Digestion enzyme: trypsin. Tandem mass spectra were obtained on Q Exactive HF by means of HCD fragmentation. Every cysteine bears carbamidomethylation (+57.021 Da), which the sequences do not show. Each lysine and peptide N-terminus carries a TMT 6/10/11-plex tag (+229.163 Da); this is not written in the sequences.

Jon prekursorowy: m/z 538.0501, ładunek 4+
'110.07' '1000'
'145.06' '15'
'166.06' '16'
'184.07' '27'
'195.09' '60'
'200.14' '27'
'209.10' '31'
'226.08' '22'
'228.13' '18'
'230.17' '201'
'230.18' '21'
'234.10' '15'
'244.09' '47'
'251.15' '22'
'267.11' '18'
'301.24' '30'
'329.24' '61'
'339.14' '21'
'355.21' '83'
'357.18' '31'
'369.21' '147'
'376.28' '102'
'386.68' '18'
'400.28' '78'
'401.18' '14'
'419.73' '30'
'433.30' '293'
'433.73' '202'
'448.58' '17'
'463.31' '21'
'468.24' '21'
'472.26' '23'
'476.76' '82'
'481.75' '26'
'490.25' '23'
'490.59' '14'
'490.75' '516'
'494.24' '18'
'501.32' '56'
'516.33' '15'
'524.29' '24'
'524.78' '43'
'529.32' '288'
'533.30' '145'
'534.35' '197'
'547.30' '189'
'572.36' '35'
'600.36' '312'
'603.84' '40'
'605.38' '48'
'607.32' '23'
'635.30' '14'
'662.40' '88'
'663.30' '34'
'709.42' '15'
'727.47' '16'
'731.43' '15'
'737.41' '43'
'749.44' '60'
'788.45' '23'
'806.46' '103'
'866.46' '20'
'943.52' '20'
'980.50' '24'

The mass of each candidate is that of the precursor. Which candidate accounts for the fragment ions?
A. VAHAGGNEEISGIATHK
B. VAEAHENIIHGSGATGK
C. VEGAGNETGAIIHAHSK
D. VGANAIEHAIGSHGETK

B, i.e. VAEAHENIIHGSGATGK.

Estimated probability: 99%
Peaks accounted for: immonium H at 110.07 | GS internal at 145.06 | HG internal at 195.09 | NI-CO internal at 200.14 | AH internal at 209.10 | EN-H2O internal at 226.08 | NI internal at 228.13 | cleaved tag at 230.17 | EN internal at 244.09 | IH internal at 251.15 | HE internal at 267.11 | a1 at 301.24 | b1 at 329.24 | HGSG internal at 339.14 | ENI internal at 357.18 | b5^2 at 369.21 | y1 at 376.28 | b2 at 400.28 | y2 at 433.30 | b6^2 at 433.73 | b10^3 at 448.58 | y8^2 at 472.26 | b7-H2O^2 at 481.75 | b7^2 at 490.75 | HENI internal at 494.24 | a3 at 501.32 | y3-H2O at 516.33 | b3 at 529.32 | y3 at 534.35 | b8^2 at 547.30 | a4 at 572.36 | b4 at 600.36 | b9^2 at 603.84 | y4 at 605.38 | y5 at 662.40 | a5 at 709.42 | y6-H2O at 731.43 | b5 at 737.41 | y6 at 749.44 | y7-H2O at 788.45 | y7 at 806.46 | b6 at 866.46 | y8 at 943.52 | b7 at 980.50